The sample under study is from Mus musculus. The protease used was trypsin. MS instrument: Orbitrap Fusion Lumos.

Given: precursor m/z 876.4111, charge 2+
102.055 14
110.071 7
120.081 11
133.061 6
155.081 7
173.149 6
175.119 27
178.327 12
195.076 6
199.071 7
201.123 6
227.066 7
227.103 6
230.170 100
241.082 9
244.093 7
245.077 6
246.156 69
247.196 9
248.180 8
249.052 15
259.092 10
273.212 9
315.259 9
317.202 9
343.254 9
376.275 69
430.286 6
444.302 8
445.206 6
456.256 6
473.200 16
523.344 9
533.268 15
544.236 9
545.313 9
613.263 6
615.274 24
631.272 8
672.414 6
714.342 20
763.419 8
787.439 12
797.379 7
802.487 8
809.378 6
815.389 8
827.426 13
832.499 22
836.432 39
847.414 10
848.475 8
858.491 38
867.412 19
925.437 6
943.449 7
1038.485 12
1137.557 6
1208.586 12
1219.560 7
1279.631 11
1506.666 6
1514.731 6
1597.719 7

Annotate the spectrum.
175.12	y1
246.16	y2
533.27	y5
809.38	y7
1038.49	y9
1137.56	y10
1208.59	y11
1279.63	y12
473.20	b1
544.24	b2
615.27	b3
714.34	b4
815.39	b5
943.45	b6
1219.56	b8
1506.67	b11
797.38	b5-H2O
925.44	b6-H2O
445.21	a1
827.43	precursor-H3PO4++
867.41	precursor-H2O++
102.06	imm. E
120.08	imm. F
230.17	whole tag

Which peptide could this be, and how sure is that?
[+229.1629]-Y[+79.9663]AAVTQFEATDAR
Assignment confidence: near certain

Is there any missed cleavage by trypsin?
No.

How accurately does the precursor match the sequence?
The calculated m/z is 876.4138, so the error is -3.1 ppm.

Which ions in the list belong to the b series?
b1, b2, b3, b4, b5, b6, b8 and b11.